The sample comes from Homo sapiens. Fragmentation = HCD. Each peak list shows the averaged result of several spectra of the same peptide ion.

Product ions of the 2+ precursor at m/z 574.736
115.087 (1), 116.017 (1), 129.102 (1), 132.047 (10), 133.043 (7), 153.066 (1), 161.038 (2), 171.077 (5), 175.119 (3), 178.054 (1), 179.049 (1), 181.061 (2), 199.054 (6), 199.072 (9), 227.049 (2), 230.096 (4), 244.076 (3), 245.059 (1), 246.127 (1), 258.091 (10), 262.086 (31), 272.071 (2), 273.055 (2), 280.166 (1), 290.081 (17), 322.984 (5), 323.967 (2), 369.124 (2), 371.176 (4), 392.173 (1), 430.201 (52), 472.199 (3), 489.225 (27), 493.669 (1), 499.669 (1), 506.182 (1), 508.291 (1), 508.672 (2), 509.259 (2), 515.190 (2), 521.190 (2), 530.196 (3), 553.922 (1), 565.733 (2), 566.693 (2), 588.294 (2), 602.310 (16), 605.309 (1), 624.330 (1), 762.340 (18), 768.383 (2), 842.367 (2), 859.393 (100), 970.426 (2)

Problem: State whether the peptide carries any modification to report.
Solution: Yes, namely carbamidomethylation on C1, carbamidomethylation on C4 and carbamidomethylation on C9.

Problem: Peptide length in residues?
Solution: Residues: 9.

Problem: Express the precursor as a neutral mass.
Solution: M = (m/z − 1.00728) × 2 = 1147.457 Da.

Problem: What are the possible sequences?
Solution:
- C(+57.02)EPC(+57.02)LPRGC(+57.02), very strong

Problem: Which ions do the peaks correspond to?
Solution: 133.043: a1 | 161.038: y1-H2O | 179.049: y1 | 230.096: int(PC(+57.02)-CO) | 258.091: int(PC(+57.02)) | 262.086: a2 | 272.071: b2-H2O | 290.081: b2 | 369.124: b3-H2O | 371.176: int(PC(+57.02)L) | 392.173: y3 | 430.201: y7²⁺ | 472.199: y4-NH3 | 489.225: y4 | 565.733: precursor-H2O²⁺ | 602.310: y5 | 624.330: int(PC(+57.02)LPR) | 762.340: y6 | 842.367: y7-NH3 | 859.393: y7 | 970.426: b8